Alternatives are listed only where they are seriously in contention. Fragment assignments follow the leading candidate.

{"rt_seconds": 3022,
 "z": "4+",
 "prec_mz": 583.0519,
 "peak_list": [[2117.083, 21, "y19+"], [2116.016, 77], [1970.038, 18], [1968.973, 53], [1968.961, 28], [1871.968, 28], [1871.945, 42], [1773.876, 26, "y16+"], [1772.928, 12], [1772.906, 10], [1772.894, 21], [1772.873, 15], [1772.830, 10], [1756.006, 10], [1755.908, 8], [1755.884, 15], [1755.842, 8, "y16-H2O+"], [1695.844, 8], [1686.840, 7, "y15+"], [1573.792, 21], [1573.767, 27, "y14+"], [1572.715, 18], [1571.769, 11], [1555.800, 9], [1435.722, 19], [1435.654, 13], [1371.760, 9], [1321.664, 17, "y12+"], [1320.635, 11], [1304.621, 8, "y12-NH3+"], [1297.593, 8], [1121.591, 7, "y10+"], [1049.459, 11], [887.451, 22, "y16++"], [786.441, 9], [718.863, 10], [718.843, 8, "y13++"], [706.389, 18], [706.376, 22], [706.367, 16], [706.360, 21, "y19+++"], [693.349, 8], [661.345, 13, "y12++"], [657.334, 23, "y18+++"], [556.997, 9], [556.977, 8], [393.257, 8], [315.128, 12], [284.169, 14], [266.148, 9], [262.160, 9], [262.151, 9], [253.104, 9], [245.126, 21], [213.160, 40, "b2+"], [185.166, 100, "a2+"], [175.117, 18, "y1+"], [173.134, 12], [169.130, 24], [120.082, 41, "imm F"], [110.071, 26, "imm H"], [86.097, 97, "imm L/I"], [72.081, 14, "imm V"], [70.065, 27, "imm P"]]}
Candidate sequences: {"IVFPVSIHDAESRGQSFGQVR": "probable"}
Formula: C103H161N31O31 | Matched intensity: 44% | Cleavages seen: 9 of 20 | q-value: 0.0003

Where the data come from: The biological material was derived from Streptomyces globisporus. Sample conditions: strain: M1 (rhizosphere isolate); material: mycelium (intracellular proteins); time: 3 days; extract: tryptic/Lys-C peptides of TCA-precipitated protein. Protease: trypsin. The peptides were measured on TripleTOF 5600.